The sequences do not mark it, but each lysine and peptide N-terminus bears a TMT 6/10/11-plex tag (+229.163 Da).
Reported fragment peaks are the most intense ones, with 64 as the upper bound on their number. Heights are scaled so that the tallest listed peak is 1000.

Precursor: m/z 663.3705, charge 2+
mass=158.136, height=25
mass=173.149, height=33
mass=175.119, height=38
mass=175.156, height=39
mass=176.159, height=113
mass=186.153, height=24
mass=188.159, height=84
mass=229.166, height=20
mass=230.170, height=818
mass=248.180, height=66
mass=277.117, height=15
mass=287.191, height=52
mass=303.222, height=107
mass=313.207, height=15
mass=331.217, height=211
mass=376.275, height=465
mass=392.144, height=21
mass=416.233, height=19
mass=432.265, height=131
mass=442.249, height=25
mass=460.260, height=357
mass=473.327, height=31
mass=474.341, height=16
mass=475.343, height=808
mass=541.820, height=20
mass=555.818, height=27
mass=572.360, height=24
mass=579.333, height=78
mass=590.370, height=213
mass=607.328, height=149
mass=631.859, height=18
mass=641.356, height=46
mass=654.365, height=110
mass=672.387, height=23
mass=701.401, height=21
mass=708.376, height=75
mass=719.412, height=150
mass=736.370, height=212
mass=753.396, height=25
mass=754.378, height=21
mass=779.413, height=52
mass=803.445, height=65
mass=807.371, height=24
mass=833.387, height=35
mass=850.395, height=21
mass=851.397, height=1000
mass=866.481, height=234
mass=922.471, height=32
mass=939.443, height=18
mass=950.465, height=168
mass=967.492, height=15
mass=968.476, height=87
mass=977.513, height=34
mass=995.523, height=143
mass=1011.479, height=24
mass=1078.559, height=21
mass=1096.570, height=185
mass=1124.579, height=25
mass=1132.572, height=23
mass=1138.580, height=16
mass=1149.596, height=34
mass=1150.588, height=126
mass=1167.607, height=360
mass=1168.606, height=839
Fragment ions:
mz,ion
376.28,y1
475.34,y2
590.37,y3
719.41,y4
866.48,y5
995.52,y6
331.22,b1
460.26,b2
607.33,b3
736.37,b4
851.40,b5
950.47,b6
572.36,y3-H2O
701.40,y4-H2O
977.51,y6-H2O
442.25,b2-H2O
833.39,b5-H2O
303.22,a1
432.27,a2
579.33,a3
708.38,a4
922.47,a6
654.37,parent-H2O^2
277.12,EF internal
392.14,FED internal
230.17,whole tag
Possible identities: {"TEFEDVK": "99%"}
Modifications: only the fixed ones; Precursor error: -1.2 ppm; Bond coverage: 6 of 6; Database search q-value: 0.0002; Measured neutral mass: 1324.726 Da; Stretches of unproven order: none

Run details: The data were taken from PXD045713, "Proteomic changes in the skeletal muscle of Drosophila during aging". This one is from Drosophila melanogaster. The sample: run type: fraction series; strain: w1118; material: thorax (skeletal muscle), male; mixed conditions: age 1 week and 8 weeks; fraction: 2. Enzymatic digestion was performed using trypsin. Instrument and fragmentation method: Orbitrap Fusion, HCD.